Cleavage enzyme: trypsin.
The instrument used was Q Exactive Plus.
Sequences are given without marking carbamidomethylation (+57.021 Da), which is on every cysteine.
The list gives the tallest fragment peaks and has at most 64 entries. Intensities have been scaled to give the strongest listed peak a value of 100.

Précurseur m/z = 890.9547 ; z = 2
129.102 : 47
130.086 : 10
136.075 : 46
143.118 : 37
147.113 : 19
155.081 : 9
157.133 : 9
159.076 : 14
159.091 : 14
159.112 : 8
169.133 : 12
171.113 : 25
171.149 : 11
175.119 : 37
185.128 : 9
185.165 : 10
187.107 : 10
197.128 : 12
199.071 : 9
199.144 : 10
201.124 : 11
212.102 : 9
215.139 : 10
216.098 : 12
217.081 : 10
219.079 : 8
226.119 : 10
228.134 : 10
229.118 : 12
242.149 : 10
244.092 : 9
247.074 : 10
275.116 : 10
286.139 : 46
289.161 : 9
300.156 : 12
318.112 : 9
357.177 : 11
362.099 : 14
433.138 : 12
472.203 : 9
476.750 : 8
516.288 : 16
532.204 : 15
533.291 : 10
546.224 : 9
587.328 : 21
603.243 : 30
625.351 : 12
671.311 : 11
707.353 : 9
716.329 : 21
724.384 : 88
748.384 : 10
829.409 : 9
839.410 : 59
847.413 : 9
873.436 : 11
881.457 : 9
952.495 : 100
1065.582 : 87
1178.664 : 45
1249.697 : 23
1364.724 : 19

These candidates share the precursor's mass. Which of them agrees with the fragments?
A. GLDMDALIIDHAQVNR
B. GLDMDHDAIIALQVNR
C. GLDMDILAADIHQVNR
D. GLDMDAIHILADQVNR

A. Compare the matched b and y ions: 21 for A, 10 for B, 14 for C and 15 for D.

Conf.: very strong, 99%
Fragment annotation: 175.119 (y(1)), 289.161 (y(2)), 516.288 (y(4)), 587.328 (y(5)), 724.384 (y(6)), 839.410 (y(7)), 952.495 (y(8)), 476.750 (y(8)²⁺), 1065.582 (y(9)), 533.291 (y(9)²⁺), 1178.664 (y(10)), 1249.697 (y(11)), 625.351 (y(11)²⁺), 1364.724 (y(12)), 748.384 (y(13)²⁺), 171.113 (b(2)), 286.139 (b(3)), 532.204 (b(5)), 603.243 (b(6)), 716.329 (b(7)), 829.409 (b(8)), 707.353 (y(6)-NH3), 143.118 (a(2)), 157.133 (int AL-CO), 185.128 (int AL), 201.124 (int LD-CO), 219.079 (int DM-CO), 228.134 (int QV), 229.118 (int LD), 247.074 (int DM), 300.156 (int DAL), 318.112 (int MDA), 362.099 (int DMD), 433.138 (int DMDA)